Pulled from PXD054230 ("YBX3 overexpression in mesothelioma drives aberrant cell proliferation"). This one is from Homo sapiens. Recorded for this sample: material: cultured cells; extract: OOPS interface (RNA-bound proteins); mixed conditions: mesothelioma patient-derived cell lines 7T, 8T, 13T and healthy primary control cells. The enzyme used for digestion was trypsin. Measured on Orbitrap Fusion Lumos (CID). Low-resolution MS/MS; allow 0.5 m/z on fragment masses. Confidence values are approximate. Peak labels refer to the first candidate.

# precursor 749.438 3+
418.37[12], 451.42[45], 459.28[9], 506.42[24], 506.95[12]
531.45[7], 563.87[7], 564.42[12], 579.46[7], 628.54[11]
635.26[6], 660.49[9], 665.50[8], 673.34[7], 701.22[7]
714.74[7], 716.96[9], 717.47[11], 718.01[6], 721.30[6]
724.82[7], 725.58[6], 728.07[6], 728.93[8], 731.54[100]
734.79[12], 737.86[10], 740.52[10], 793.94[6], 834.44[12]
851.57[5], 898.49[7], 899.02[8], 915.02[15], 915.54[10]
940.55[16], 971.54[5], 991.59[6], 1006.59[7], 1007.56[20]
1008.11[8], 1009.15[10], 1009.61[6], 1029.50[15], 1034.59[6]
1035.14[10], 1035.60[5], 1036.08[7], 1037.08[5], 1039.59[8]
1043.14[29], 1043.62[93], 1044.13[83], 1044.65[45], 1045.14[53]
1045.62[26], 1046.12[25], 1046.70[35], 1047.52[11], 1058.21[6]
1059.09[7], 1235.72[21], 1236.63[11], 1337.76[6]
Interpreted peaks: 451.42 = y1+; 579.46 = y2+; 506.42 = y3++; 563.87 = y4++; 628.54 = y5++; 793.94 = y8++; 915.02 = y10++; 418.37 = b1+; 531.45 = b2+; 660.49 = b3+; 991.59 = b6+; 1235.72 = b8+; 834.44 = b9++; 898.49 = b10++; 1236.63 = b8+ iso1
Match: [TMTpro]-LLETTEEDK[TMTpro]QK[TMTpro] 90%
Elemental formula: C80[13C]21H171N17[15N]6O32
Protein: tRNA methyltransferase 10 homolog C (TRMT10C, Q7L0Y3)
Protein positions: 165-175
Residues whose order the peaks leave open: T4-E6